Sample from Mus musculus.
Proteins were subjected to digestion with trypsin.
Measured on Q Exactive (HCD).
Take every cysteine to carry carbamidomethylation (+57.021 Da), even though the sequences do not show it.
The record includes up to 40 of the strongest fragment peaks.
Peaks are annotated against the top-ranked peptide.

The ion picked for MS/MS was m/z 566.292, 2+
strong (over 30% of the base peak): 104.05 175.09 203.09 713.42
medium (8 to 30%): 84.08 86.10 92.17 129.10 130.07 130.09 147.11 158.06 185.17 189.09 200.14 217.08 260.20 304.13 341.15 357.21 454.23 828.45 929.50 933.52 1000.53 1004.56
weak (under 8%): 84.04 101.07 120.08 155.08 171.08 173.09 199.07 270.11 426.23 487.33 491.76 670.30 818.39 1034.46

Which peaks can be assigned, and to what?
147.11 [y1], 260.20 [y2], 487.33 [y4], 713.42 [y6], 357.21 [y6^2], 828.45 [y7], 929.50 [y8], 1000.53 [y9], 203.09 [b2], 304.13 [b3], 129.10 [y1-H2O], 130.09 [y1-NH3], 491.76 [y9-H2O^2], 175.09 [a2], 155.08 [int. AT-H2O], 173.09 [int. AT], 189.09 [int. TD-CO], 199.07 [int. TD-H2O], 217.08 [int. TD], 341.15 [int. PEN], 454.23 [int. PENI], 84.04 [imm E-H2O], 84.08 [imm K-NH3], 86.10 [imm L/I], 104.05 [imm M]

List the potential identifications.
MATDPENIIK
Posterior probability: 99%
Alternative assignments: -

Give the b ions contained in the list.
b2 and b3.

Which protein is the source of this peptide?
Synaptophysin (Syp, Q62277), residues 170 to 179.

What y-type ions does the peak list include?
y1, y2, y4, y6, y7, y8 and y9.